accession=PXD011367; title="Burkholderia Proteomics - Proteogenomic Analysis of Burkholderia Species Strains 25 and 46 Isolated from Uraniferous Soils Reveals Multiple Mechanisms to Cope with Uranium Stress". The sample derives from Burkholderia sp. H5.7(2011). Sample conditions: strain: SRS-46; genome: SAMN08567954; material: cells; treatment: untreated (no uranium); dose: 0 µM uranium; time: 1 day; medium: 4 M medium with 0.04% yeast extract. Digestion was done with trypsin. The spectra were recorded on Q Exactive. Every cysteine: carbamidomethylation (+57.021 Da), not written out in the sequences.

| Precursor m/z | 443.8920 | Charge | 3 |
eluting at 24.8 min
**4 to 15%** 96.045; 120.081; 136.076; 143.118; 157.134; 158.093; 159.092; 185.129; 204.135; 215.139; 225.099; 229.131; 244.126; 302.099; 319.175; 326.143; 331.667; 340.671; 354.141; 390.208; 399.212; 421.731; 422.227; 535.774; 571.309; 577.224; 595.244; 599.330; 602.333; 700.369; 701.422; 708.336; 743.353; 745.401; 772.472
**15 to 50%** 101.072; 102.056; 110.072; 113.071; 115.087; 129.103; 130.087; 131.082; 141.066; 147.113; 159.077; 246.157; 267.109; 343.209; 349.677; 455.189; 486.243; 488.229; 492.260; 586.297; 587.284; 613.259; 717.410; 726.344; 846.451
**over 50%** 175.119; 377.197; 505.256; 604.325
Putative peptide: GTTSHEIVQMAR
Conf.: confident
Molecular formula: C54H92N18O19S; Theoretical neutral mass: 1328.6507 Da; Matched intensity: 62%; Backbone bonds with an ion: 10 of 11; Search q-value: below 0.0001; Observed mass: 1328.654 Da; Order taken from the database: G1-T2
Marked peaks: imm Q 101.072 | imm E 102.056 | imm H 110.072 | a2 131.082 | b2-H2O 141.066 | y1-NH3 158.093 | b2 159.077 | y1 175.119 | internal-SH 225.099 | y2-NH3 229.131 | y2 246.157 | internal-HE 267.109 | internal-TSH 326.143 | internal-SHE 354.141 | y3 377.197 | internal-TSHE 455.189 | y4-NH3 488.229 | y8²⁺ 492.260 | y4 505.256 | y9²⁺ 535.774 | y10²⁺ 586.297 | b6-H2O 595.244 | y5 604.325 | b6 613.259 | b7-H2O 708.336 | y6 717.410 | b7 726.344 | y7 846.451